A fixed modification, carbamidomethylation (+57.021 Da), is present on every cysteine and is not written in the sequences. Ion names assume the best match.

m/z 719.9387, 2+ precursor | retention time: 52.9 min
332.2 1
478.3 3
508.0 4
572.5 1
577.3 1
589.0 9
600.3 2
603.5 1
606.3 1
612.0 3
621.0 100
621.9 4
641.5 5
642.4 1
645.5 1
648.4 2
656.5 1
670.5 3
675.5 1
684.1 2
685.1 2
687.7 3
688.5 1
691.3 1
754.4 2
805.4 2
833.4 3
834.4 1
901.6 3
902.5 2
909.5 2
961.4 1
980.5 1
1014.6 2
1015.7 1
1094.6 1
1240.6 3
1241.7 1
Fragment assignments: 621.0 y11 2+, 641.5 y6, 508.0 y9 2+, 670.5 y12 2+, 612.0 y11-H2O 2+, 901.6 y8, 1240.6 y11, 1014.6 y9, 754.4 y7, 902.5 y8 M+1, 642.4 y6 M+1, 1241.7 y11 M+1, 1015.7 y9 M+1
Shortlist: {"VVPEIM(ox)IPLVGKK": "very high"}
Modified residues: oxidation on M6
Molecular formula: C67H119N15O17S
Precursor mass error: -0.0 ppm
Bonds covered: 6 of 12
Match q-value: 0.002
Taxon: Trypanosoma cruzi
Observed mass: 1437.863 Da
Residues whose order the peaks leave open: P3-E4, P8-K13

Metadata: The sample analysed here came from Trypanosoma cruzi Dm28c. The proteins underwent trypsin digestion. Analysis was carried out on LTQ Orbitrap XL ETD. Fragment masses are of low resolution, good to about 0.5 m/z.